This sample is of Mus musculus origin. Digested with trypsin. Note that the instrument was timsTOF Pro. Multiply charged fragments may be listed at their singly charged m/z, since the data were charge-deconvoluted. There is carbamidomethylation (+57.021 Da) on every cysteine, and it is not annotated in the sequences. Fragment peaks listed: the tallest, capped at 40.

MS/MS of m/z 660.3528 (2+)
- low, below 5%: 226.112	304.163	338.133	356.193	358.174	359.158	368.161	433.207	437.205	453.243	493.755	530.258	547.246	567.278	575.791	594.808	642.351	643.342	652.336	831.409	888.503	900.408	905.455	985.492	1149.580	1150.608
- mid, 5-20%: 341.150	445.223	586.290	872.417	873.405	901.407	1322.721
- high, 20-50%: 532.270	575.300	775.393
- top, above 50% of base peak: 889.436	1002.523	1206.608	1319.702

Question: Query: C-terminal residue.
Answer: R, arginine.

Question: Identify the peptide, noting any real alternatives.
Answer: {"IGFLNDKVEER": "99%"}

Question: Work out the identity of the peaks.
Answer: y2 304.163, NDK internal 358.174, y3 433.207, y7^2 445.223, y4 532.270, y9^2 575.300, y10-18^2 594.808, y5-18 642.351, y5-17 643.342, y6 775.393, y7-17 872.417, y7 889.436, y8-17 985.492, y8 1002.523, y9 1149.580, y10 1206.608, precursor 1319.702

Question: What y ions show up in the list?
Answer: y2, y3, y4, y6, y7, y8, y9 and y10.

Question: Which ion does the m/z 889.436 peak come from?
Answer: mz=889.436; ion=y7; description=the last 7 residues (NDKVEER), charge 1+

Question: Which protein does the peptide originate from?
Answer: 7-methylguanosine phosphate-specific 5'-nucleotidase (Nt5c3b, Q3UFY7), residues 250 to 260.

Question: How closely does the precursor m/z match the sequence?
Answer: Using the theoretical m/z of 660.3513, one obtains an error of +2.2 ppm.